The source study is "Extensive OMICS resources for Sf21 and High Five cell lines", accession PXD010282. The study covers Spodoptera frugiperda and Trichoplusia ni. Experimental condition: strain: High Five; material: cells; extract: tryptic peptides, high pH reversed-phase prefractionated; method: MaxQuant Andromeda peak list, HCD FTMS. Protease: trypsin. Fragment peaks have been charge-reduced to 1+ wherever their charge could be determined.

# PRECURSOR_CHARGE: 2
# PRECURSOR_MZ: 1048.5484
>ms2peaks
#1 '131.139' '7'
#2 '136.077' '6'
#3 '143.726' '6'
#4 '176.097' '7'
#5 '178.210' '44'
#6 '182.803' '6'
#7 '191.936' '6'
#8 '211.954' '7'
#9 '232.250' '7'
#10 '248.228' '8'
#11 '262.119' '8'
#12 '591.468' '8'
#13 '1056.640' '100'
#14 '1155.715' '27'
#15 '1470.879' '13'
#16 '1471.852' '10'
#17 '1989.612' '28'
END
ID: ADYEFDSIVPLTVASIISR (confidence 0.60)
Assigned peaks: 1056.640 [y10], 1155.715 [y11], 1470.879 [y14], 136.077 [imm(Y)]